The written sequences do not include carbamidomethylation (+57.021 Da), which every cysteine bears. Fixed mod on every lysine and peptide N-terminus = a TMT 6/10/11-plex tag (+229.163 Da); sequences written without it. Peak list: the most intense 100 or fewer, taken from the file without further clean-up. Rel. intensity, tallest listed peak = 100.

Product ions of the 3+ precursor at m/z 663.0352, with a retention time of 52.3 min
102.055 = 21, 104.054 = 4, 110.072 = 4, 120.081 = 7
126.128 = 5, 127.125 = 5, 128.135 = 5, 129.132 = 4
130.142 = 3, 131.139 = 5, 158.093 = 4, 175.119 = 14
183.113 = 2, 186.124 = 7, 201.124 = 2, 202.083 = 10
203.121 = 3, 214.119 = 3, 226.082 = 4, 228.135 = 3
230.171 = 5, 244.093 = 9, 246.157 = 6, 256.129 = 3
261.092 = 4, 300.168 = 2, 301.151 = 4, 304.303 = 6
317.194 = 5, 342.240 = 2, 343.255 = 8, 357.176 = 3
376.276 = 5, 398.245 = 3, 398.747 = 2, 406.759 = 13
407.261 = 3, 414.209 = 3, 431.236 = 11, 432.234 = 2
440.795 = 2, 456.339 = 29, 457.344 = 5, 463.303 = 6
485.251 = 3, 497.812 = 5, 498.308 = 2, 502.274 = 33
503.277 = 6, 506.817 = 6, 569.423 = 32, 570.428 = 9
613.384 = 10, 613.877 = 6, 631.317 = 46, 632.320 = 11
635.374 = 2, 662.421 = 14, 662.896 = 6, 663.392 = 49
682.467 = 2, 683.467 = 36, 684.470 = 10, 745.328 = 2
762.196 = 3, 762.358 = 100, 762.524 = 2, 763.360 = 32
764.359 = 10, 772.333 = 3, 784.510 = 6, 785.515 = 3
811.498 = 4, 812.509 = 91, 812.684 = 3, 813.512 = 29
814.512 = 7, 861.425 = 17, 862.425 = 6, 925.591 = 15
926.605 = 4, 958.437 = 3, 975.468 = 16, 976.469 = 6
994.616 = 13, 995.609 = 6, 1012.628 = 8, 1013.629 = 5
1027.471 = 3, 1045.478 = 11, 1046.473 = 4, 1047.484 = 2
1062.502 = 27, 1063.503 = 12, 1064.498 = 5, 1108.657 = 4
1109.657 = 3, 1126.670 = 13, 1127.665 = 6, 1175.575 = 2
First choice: LIINELSNVMEANAAR
Certainty: 99%
Modifications: only the fixed ones
Elemental formula: C82[13C]4H148N23[15N]O27S
Calculated monoisotopic mass: 1986.0771 Da
Bonds covered: 15 of 15
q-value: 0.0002
From protein: Importin 9 (Ipo9, D4A857)
Precursor neutral mass: 1986.084 Da
Assignments: 102.055 immonium E; 104.054 immonium M; 126.128 reporter ion; 127.125 reporter ion; 128.135 reporter ion; 129.132 reporter ion; 130.142 reporter ion; 131.139 reporter ion; 158.093 y(1)-NH3; 175.119 y(1); 183.113 internal LS-H2O; 186.124 internal NV-CO; 201.124 internal LS; 202.083 internal SN; 214.119 internal NV; 226.082 internal NE-H2O; 228.135 internal IN; 230.171 intact tag; 244.093 internal NE; 246.157 y(2); 261.092 internal ME; 300.168 y(3)-NH3; 301.151 internal SNV; 317.194 y(3); 343.255 b(1); 357.176 internal INE; 414.209 y(4)-NH3; 431.236 y(4); 456.339 b(2); 457.344 b(2) isotope; 485.251 y(5)-NH3; 502.274 y(5); 503.277 y(5) isotope; 569.423 b(3); 570.428 b(3) isotope; 631.317 y(6); 632.320 y(6) isotope; 683.467 b(4); 684.470 b(4) isotope; 745.328 y(7)-NH3; 762.358 y(7); 763.360 y(7) isotope; 764.359 y(7) 2nd isotope; 784.510 a(5); 785.515 a(5) isotope; 812.509 b(5); 813.512 b(5) isotope; 814.512 b(5) 2nd isotope; 861.425 y(8); 862.425 y(8) isotope; 925.591 b(6); 958.437 y(9)-NH3; 975.468 y(9); 976.469 y(9) isotope; 994.616 b(7)-H2O; 1012.628 b(7); 1013.629 b(7) isotope; 1045.478 y(10)-NH3; 1046.473 y(10)-NH3 isotope; 1047.484 y(10)-NH3 2nd isotope; 1062.502 y(10); 1063.503 y(10) isotope; 1064.498 y(10) 2nd isotope; 1108.657 b(8)-H2O; 1109.657 b(8)-H2O isotope; 1126.670 b(8); 1127.665 b(8) isotope; 1175.575 y(11)

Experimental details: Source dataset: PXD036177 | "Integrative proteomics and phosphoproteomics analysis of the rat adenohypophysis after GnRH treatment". Sample: Rattus norvegicus. Sample details: material: adenohypophysis; multiplexed conditions: negative control and GnRH (gonadorelin) treated. The peptides result from digestion with trypsin. Instrument: Q Exactive HF (fragmentation by HCD).